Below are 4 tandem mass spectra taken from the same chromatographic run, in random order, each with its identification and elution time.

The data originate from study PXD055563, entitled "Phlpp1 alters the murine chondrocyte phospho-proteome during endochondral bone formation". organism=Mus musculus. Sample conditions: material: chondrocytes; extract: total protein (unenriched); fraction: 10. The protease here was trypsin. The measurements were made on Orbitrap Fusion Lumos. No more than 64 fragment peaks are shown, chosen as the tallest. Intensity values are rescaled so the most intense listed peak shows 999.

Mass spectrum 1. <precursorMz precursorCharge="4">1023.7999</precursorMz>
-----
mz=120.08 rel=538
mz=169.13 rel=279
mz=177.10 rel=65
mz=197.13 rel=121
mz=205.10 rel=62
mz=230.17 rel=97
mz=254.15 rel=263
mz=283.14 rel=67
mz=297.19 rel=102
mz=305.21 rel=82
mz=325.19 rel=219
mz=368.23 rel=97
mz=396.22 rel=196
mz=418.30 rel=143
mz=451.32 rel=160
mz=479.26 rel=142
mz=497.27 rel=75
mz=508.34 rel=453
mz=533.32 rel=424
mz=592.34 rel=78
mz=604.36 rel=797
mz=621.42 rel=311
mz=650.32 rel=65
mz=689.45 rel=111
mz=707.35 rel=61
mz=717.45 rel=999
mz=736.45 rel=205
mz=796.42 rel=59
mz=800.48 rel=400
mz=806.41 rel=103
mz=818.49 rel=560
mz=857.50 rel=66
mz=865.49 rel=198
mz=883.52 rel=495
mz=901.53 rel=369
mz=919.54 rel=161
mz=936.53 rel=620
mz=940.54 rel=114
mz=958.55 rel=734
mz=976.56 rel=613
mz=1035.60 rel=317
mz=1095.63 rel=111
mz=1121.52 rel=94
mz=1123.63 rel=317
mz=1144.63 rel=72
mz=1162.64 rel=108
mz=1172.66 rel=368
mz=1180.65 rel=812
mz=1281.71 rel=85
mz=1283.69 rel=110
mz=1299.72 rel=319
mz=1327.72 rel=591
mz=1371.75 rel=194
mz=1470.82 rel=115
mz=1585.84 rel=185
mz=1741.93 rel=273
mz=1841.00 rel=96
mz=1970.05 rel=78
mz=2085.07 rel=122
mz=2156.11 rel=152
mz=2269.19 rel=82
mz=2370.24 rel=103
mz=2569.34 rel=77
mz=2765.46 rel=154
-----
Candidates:
* (+304.21)-LDALTTGFGFPVGAATLADEVGVDVAQHVAEDLGK(+304.21) (99%)
Annotated peaks:
-----
mz=120.08 rel=538 ion=immonium F
mz=169.13 rel=279 ion=internal-PV-CO
mz=177.10 rel=65 ion=internal-GF-CO
mz=197.13 rel=121 ion=internal-PV
mz=205.10 rel=62 ion=internal-GF
mz=230.17 rel=97 ion=unknown
mz=254.15 rel=263 ion=internal-PVG
mz=283.14 rel=67 ion=unknown
mz=297.19 rel=102 ion=unknown
mz=305.21 rel=82 ion=whole tag
mz=325.19 rel=219 ion=internal-PVGA
mz=368.23 rel=97 ion=unknown
mz=396.22 rel=196 ion=internal-PVGAA
mz=418.30 rel=143 ion=b1
mz=451.32 rel=160 ion=y1
mz=479.26 rel=142 ion=unknown
mz=497.27 rel=75 ion=internal-PVGAAT
mz=508.34 rel=453 ion=y2
mz=533.32 rel=424 ion=b2
mz=592.34 rel=78 ion=unknown
mz=604.36 rel=797 ion=b3
mz=621.42 rel=311 ion=y3
mz=650.32 rel=65 ion=unknown
mz=689.45 rel=111 ion=a4
mz=707.35 rel=61 ion=unknown
mz=717.45 rel=999 ion=b4
mz=736.45 rel=205 ion=y4
mz=796.42 rel=59 ion=unknown
mz=800.48 rel=400 ion=b5-H2O
mz=806.41 rel=103 ion=unknown
mz=818.49 rel=560 ion=b5
mz=857.50 rel=66 ion=unknown
mz=865.49 rel=198 ion=y5
mz=883.52 rel=495 ion=unknown
mz=901.53 rel=369 ion=b6-H2O
mz=919.54 rel=161 ion=b6
mz=936.53 rel=620 ion=y6
mz=940.54 rel=114 ion=unknown
mz=958.55 rel=734 ion=b7-H2O
mz=976.56 rel=613 ion=b7
mz=1035.60 rel=317 ion=y7
mz=1095.63 rel=111 ion=a8
mz=1121.52 rel=94 ion=unknown
mz=1123.63 rel=317 ion=b8
mz=1144.63 rel=72 ion=unknown
mz=1162.64 rel=108 ion=b9-H2O
mz=1172.66 rel=368 ion=y8
mz=1180.65 rel=812 ion=b9
mz=1281.71 rel=85 ion=unknown
mz=1283.69 rel=110 ion=y9-NH3
mz=1299.72 rel=319 ion=a10
mz=1327.72 rel=591 ion=b10
mz=1371.75 rel=194 ion=y10
mz=1470.82 rel=115 ion=y11
mz=1585.84 rel=185 ion=y12
mz=1741.93 rel=273 ion=y14
mz=1841.00 rel=96 ion=y15
mz=1970.05 rel=78 ion=y16
mz=2085.07 rel=122 ion=y17
mz=2156.11 rel=152 ion=y18
mz=2269.19 rel=82 ion=y19
mz=2370.24 rel=103 ion=y20
mz=2569.34 rel=77 ion=y23
mz=2765.46 rel=154 ion=y25
-----
tR = 133.5 min

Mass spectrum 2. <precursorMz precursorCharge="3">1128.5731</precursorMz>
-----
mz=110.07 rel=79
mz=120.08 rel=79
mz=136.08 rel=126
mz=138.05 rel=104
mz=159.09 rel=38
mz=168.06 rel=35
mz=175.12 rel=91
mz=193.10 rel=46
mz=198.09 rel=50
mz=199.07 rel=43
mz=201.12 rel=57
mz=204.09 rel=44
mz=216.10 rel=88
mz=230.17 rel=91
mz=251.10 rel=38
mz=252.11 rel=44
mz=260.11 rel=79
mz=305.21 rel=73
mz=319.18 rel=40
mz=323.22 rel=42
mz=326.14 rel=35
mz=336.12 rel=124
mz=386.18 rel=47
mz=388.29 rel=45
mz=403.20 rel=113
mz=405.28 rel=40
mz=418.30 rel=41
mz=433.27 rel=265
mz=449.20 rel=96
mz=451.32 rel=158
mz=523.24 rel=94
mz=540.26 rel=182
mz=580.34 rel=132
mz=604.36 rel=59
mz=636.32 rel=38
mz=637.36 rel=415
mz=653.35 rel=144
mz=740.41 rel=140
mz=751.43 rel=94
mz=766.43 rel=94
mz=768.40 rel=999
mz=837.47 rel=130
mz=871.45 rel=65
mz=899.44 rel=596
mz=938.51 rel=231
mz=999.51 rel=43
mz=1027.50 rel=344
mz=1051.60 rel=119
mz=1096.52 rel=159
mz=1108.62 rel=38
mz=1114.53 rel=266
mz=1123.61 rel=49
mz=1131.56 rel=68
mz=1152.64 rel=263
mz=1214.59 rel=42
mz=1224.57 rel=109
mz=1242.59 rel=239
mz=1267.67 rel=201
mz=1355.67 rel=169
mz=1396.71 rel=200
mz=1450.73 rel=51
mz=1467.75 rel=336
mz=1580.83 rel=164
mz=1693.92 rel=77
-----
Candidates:
* (+304.21)-QFGMMQSQIGYDILAEDTITALLHNNR (99%)
Annotated peaks:
-----
mz=110.07 rel=79 ion=immonium H
mz=120.08 rel=79 ion=immonium F
mz=136.08 rel=126 ion=immonium Y
mz=138.05 rel=104 ion=unknown
mz=159.09 rel=38 ion=unknown
mz=168.06 rel=35 ion=unknown
mz=175.12 rel=91 ion=y1
mz=193.10 rel=46 ion=unknown
mz=198.09 rel=50 ion=internal-QS-H2O
mz=199.07 rel=43 ion=unknown
mz=201.12 rel=57 ion=unknown
mz=204.09 rel=44 ion=unknown
mz=216.10 rel=88 ion=internal-QS
mz=230.17 rel=91 ion=unknown
mz=251.10 rel=38 ion=unknown
mz=252.11 rel=44 ion=internal-HN
mz=260.11 rel=79 ion=internal-MQ
mz=305.21 rel=73 ion=whole tag
mz=319.18 rel=40 ion=unknown
mz=323.22 rel=42 ion=unknown
mz=326.14 rel=35 ion=unknown
mz=336.12 rel=124 ion=internal-GYD
mz=386.18 rel=47 ion=y3-NH3
mz=388.29 rel=45 ion=unknown
mz=403.20 rel=113 ion=y3
mz=405.28 rel=40 ion=a1
mz=418.30 rel=41 ion=unknown
mz=433.27 rel=265 ion=b1
mz=449.20 rel=96 ion=internal-IGYD
mz=451.32 rel=158 ion=unknown
mz=523.24 rel=94 ion=y4-NH3
mz=540.26 rel=182 ion=y4
mz=580.34 rel=132 ion=b2
mz=604.36 rel=59 ion=unknown
mz=636.32 rel=38 ion=y5-NH3
mz=637.36 rel=415 ion=b3
mz=653.35 rel=144 ion=y5
mz=740.41 rel=140 ion=a4
mz=751.43 rel=94 ion=unknown
mz=766.43 rel=94 ion=y6
mz=768.40 rel=999 ion=b4
mz=837.47 rel=130 ion=y7
mz=871.45 rel=65 ion=a5
mz=899.44 rel=596 ion=b5
mz=938.51 rel=231 ion=y8
mz=999.51 rel=43 ion=a6
mz=1027.50 rel=344 ion=b6
mz=1051.60 rel=119 ion=y9
mz=1096.52 rel=159 ion=b7-H2O
mz=1108.62 rel=38 ion=unknown
mz=1114.53 rel=266 ion=b7
mz=1123.61 rel=49 ion=unknown
mz=1131.56 rel=68 ion=unknown
mz=1152.64 rel=263 ion=y10
mz=1214.59 rel=42 ion=a8
mz=1224.57 rel=109 ion=b8-H2O
mz=1242.59 rel=239 ion=b8
mz=1267.67 rel=201 ion=y11
mz=1355.67 rel=169 ion=b9
mz=1396.71 rel=200 ion=y12
mz=1450.73 rel=51 ion=y13-NH3
mz=1467.75 rel=336 ion=y13
mz=1580.83 rel=164 ion=y14
mz=1693.92 rel=77 ion=y15
-----
tR = 128.9 min

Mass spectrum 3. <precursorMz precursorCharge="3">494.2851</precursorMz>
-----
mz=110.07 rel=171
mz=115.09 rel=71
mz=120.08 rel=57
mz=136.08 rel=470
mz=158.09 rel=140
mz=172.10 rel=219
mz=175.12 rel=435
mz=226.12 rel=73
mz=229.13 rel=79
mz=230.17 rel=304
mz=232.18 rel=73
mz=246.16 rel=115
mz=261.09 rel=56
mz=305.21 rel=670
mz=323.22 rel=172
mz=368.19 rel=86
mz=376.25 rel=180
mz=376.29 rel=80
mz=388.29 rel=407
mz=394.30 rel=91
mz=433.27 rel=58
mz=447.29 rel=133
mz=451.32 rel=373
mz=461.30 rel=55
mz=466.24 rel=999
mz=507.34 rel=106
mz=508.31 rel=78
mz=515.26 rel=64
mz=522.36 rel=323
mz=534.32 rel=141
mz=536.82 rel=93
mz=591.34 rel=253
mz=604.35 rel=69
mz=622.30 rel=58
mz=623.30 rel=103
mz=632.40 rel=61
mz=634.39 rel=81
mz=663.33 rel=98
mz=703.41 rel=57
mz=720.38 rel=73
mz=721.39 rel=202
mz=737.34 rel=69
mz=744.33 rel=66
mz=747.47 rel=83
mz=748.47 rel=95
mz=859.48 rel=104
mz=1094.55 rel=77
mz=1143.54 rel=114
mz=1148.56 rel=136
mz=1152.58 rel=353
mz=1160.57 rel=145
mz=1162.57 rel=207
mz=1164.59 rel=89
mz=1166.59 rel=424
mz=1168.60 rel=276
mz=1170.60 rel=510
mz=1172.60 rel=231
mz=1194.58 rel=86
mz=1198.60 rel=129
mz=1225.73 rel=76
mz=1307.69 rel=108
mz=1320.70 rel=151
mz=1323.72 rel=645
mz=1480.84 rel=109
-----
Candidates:
* (+304.21)-K(+304.21)YDGYAR (99%)
Annotated peaks:
-----
mz=110.07 rel=171 ion=unknown
mz=115.09 rel=71 ion=unknown
mz=120.08 rel=57 ion=unknown
mz=136.08 rel=470 ion=immonium Y
mz=158.09 rel=140 ion=y1-NH3
mz=172.10 rel=219 ion=unknown
mz=175.12 rel=435 ion=y1
mz=226.12 rel=73 ion=unknown
mz=229.13 rel=79 ion=y2-NH3
mz=230.17 rel=304 ion=unknown
mz=232.18 rel=73 ion=unknown
mz=246.16 rel=115 ion=y2
mz=261.09 rel=56 ion=unknown
mz=305.21 rel=670 ion=whole tag
mz=323.22 rel=172 ion=unknown
mz=368.19 rel=86 ion=unknown
mz=376.25 rel=180 ion=unknown
mz=376.29 rel=80 ion=unknown
mz=388.29 rel=407 ion=unknown
mz=394.30 rel=91 ion=unknown
mz=433.27 rel=58 ion=unknown
mz=447.29 rel=133 ion=unknown
mz=451.32 rel=373 ion=unknown
mz=461.30 rel=55 ion=unknown
mz=466.24 rel=999 ion=y4
mz=507.34 rel=106 ion=unknown
mz=508.31 rel=78 ion=b3++
mz=515.26 rel=64 ion=unknown
mz=522.36 rel=323 ion=unknown
mz=534.32 rel=141 ion=unknown
mz=536.82 rel=93 ion=b4++
mz=591.34 rel=253 ion=unknown
mz=604.35 rel=69 ion=unknown
mz=622.30 rel=58 ion=unknown
mz=623.30 rel=103 ion=unknown
mz=632.40 rel=61 ion=unknown
mz=634.39 rel=81 ion=unknown
mz=663.33 rel=98 ion=unknown
mz=703.41 rel=57 ion=unknown
mz=720.38 rel=73 ion=unknown
mz=721.39 rel=202 ion=unknown
mz=737.34 rel=69 ion=unknown
mz=744.33 rel=66 ion=y6
mz=747.47 rel=83 ion=unknown
mz=748.47 rel=95 ion=unknown
mz=859.48 rel=104 ion=unknown
mz=1094.55 rel=77 ion=unknown
mz=1143.54 rel=114 ion=unknown
mz=1148.56 rel=136 ion=unknown
mz=1152.58 rel=353 ion=unknown
mz=1160.57 rel=145 ion=unknown
mz=1162.57 rel=207 ion=unknown
mz=1164.59 rel=89 ion=unknown
mz=1166.59 rel=424 ion=unknown
mz=1168.60 rel=276 ion=unknown
mz=1170.60 rel=510 ion=unknown
mz=1172.60 rel=231 ion=unknown
mz=1194.58 rel=86 ion=unknown
mz=1198.60 rel=129 ion=unknown
mz=1225.73 rel=76 ion=unknown
mz=1307.69 rel=108 ion=unknown
mz=1320.70 rel=151 ion=unknown
mz=1323.72 rel=645 ion=unknown
mz=1480.84 rel=109 ion=prec
-----
tR = 41.6 min

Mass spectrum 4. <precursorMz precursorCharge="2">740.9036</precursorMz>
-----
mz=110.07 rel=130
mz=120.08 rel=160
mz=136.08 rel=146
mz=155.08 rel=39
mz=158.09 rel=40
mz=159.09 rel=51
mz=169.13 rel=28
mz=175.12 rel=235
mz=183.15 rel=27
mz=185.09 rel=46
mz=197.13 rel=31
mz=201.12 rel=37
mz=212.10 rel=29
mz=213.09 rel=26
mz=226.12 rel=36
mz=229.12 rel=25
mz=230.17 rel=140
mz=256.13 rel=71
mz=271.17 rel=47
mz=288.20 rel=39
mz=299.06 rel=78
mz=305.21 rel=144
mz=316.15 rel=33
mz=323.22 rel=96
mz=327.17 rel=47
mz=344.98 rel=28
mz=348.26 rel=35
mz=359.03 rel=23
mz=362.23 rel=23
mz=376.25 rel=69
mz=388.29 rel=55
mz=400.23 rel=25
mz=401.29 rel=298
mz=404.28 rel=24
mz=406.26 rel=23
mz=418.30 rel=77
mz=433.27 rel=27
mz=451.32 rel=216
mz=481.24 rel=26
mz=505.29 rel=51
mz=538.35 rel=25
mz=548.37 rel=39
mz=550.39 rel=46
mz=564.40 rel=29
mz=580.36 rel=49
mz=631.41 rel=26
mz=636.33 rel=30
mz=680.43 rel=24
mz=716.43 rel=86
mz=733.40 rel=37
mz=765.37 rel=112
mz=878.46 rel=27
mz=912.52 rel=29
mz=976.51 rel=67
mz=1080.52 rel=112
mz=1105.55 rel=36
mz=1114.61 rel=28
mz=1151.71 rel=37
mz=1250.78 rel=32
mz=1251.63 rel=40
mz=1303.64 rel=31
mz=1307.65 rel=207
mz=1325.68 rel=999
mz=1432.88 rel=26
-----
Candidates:
* (+304.21)-AEMELSDLIR (99%)
Annotated peaks:
-----
mz=110.07 rel=130 ion=unknown
mz=120.08 rel=160 ion=unknown
mz=136.08 rel=146 ion=unknown
mz=155.08 rel=39 ion=unknown
mz=158.09 rel=40 ion=y1-NH3
mz=159.09 rel=51 ion=unknown
mz=169.13 rel=28 ion=unknown
mz=175.12 rel=235 ion=y1
mz=183.15 rel=27 ion=unknown
mz=185.09 rel=46 ion=unknown
mz=197.13 rel=31 ion=unknown
mz=201.12 rel=37 ion=unknown
mz=212.10 rel=29 ion=unknown
mz=213.09 rel=26 ion=unknown
mz=226.12 rel=36 ion=unknown
mz=229.12 rel=25 ion=unknown
mz=230.17 rel=140 ion=unknown
mz=256.13 rel=71 ion=unknown
mz=271.17 rel=47 ion=y2-NH3
mz=288.20 rel=39 ion=y2
mz=299.06 rel=78 ion=unknown
mz=305.21 rel=144 ion=whole tag
mz=316.15 rel=33 ion=internal-LSD
mz=323.22 rel=96 ion=unknown
mz=327.17 rel=47 ion=unknown
mz=344.98 rel=28 ion=unknown
mz=348.26 rel=35 ion=a1
mz=359.03 rel=23 ion=unknown
mz=362.23 rel=23 ion=unknown
mz=376.25 rel=69 ion=b1
mz=388.29 rel=55 ion=unknown
mz=400.23 rel=25 ion=unknown
mz=401.29 rel=298 ion=y3
mz=404.28 rel=24 ion=unknown
mz=406.26 rel=23 ion=unknown
mz=418.30 rel=77 ion=unknown
mz=433.27 rel=27 ion=unknown
mz=451.32 rel=216 ion=unknown
mz=481.24 rel=26 ion=unknown
mz=505.29 rel=51 ion=b2
mz=538.35 rel=25 ion=unknown
mz=548.37 rel=39 ion=unknown
mz=550.39 rel=46 ion=unknown
mz=564.40 rel=29 ion=unknown
mz=580.36 rel=49 ion=unknown
mz=631.41 rel=26 ion=unknown
mz=636.33 rel=30 ion=b3
mz=680.43 rel=24 ion=unknown
mz=716.43 rel=86 ion=y6
mz=733.40 rel=37 ion=unknown
mz=765.37 rel=112 ion=b4
mz=878.46 rel=27 ion=b5
mz=912.52 rel=29 ion=unknown
mz=976.51 rel=67 ion=y8
mz=1080.52 rel=112 ion=b7
mz=1105.55 rel=36 ion=y9
mz=1114.61 rel=28 ion=unknown
mz=1151.71 rel=37 ion=unknown
mz=1250.78 rel=32 ion=unknown
mz=1251.63 rel=40 ion=unknown
mz=1303.64 rel=31 ion=unknown
mz=1307.65 rel=207 ion=unknown
mz=1325.68 rel=999 ion=unknown
mz=1432.88 rel=26 ion=unknown
-----
tR = 100.2 min